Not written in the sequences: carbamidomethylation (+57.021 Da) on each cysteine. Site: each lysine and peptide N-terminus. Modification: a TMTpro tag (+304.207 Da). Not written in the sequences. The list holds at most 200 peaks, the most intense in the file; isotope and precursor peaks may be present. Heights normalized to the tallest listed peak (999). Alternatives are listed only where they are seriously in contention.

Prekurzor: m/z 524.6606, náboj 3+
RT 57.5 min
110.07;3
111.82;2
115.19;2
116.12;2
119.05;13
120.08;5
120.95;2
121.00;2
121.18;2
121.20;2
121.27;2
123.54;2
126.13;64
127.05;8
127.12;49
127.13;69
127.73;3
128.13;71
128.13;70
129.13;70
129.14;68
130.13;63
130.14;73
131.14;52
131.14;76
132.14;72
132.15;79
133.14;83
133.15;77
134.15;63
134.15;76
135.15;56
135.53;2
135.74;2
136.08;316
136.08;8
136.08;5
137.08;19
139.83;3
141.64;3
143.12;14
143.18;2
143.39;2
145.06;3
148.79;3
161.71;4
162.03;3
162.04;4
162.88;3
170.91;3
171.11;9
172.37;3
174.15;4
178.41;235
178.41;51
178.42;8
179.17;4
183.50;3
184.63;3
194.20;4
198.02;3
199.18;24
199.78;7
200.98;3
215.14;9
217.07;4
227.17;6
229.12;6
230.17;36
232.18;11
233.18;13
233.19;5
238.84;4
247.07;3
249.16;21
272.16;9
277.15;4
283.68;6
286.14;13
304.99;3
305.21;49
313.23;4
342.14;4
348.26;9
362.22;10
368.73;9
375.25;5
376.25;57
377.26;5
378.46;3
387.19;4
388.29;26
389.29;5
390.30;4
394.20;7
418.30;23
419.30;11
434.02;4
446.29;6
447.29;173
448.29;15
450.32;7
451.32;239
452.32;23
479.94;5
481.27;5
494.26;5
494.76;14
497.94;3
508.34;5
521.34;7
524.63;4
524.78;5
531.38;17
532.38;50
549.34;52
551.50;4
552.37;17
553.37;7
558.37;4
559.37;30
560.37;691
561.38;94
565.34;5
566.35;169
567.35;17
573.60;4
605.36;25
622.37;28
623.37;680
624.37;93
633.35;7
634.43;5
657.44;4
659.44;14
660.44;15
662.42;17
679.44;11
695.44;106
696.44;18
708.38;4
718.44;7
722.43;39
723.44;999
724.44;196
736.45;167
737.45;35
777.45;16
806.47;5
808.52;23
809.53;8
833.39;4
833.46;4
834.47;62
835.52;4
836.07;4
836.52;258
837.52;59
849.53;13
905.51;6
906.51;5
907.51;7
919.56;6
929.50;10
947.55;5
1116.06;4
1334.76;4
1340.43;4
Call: AALYILGDK [very strong]
PTMs: only the fixed ones | Elemental formula: C61[13C]14H124N12[15N]4O19 | Theoretical neutral mass: 1570.9580 Da | Mass error: +1.3 ppm | Intensity explained: 84% | Bonds covered: 8 of 8 | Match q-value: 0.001 | Organism: Homo sapiens | Observed mass: 1570.960 Da | Order not fixed by the main ion series: none
Assigned peaks: 723.44 is b4+, 560.37 is b3+, 623.37 is y3+, 136.08 is immonium Y, 836.52 is b5+, 451.32 is y1+, 724.44 is b4+ isotope, 447.29 is b2+, 566.35 is y2+, 736.45 is y4+, 695.44 is a4+, 561.38 is b3+ isotope, 624.37 is y3+ isotope, 133.14 is reporter ion, 132.15 is reporter ion, 133.15 is reporter ion, 131.14 is reporter ion, 134.15 is reporter ion, 130.14 is reporter ion, 132.14 is reporter ion, 128.13 is reporter ion, 128.13 is reporter ion, 129.13 is reporter ion, 127.13 is reporter ion, 129.14 is reporter ion, 126.13 is reporter ion, 130.13 is reporter ion, 134.15 is reporter ion, 837.52 is b5+ isotope, 376.25 is b1+, 135.15 is reporter ion, 131.14 is reporter ion, 532.38 is a3+, 305.21 is intact tag, 127.12 is reporter ion, 737.45 is y4+ isotope, 605.36 is y3-H2O+, 199.18 is int. IL-CO, 452.32 is y1+ isotope, 808.52 is a5+, 249.16 is int. LY-CO, 137.08 is immonium Y isotope, 696.44 is a4+ isotope, 567.35 is y2+ isotope, 448.29 is b2+ isotope, 143.12 is int. LG-CO, 286.14 is int. LGD, 849.53 is y5+, 171.11 is int. LG, 368.73 is y4++, 348.26 is a1+, 809.53 is a5+ isotope, 718.44 is y4-H2O+, 283.68 is y2++, 227.17 is int. IL, 377.26 is b1+ isotope, 277.15 is int. LY

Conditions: Origin (species): Homo sapiens. The enzyme used for digestion was trypsin. Mass spectrometer Orbitrap Fusion Lumos, fragmentation HCD.